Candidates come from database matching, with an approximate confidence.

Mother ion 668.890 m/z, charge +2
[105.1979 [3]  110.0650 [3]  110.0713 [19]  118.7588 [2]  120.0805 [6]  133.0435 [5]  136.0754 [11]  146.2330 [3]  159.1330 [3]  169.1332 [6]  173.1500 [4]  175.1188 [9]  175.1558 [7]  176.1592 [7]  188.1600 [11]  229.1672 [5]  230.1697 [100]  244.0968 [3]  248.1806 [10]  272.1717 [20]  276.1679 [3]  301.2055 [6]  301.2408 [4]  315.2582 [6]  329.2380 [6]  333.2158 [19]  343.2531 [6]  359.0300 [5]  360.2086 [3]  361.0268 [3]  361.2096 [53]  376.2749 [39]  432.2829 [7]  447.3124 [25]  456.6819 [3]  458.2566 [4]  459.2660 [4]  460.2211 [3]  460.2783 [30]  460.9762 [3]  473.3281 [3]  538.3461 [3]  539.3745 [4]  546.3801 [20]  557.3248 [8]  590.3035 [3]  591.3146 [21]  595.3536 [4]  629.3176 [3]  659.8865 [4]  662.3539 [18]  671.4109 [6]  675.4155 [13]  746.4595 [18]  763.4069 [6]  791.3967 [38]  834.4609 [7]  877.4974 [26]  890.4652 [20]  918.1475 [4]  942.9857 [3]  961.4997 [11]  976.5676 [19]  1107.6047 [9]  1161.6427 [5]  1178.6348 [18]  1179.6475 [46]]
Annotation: 230.1697 = cleaved tag, 361.2096 = b1, 376.2749 = y1, 791.3967 = b5, 460.2783 = b2, 877.4974 = y6, 447.3124 = y2, 591.3146 = b3, 890.4652 = b6, 546.3801 = y3, 333.2158 = a1, 976.5676 = y7, 662.3539 = b4, 746.4595 = y5, 675.4155 = y4, 961.4997 = b7, 432.2829 = a2, 763.4069 = a5, 659.8865 = prec-H2O++
Leading candidate: [+229.1629]-MVMAEVAK[+229.1629] - 99%
Modifications: a TMT 6/10/11-plex tag on the N-terminus and a TMT 6/10/11-plex tag on K8
Share of listed intensity explained: 60%
Backbone bonds with an ion: 7 of 7
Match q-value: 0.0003
Observed mass: 1335.765 Da
Residues whose order the peaks leave open: none

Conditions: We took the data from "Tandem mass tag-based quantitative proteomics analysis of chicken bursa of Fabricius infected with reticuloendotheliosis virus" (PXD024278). The origin of the sample is Gallus gallus. Bursa ground in liquid nitrogen, TCA/acetone precipitation, SDS lysis, trypsin digestion, TMT labelling and pooling, high-pH reversed-phase fractionation into 6 fractions; nanoLC (EASY-nLC 1000) Q Exactive Plus DDA. Recorded for this sample: strain: specific-pathogen-free chicken; material: bursa of Fabricius; fraction: 5. The sample was digested using trypsin. The measurements used Q Exactive Plus as the mass spectrometer and HCD for fragmentation.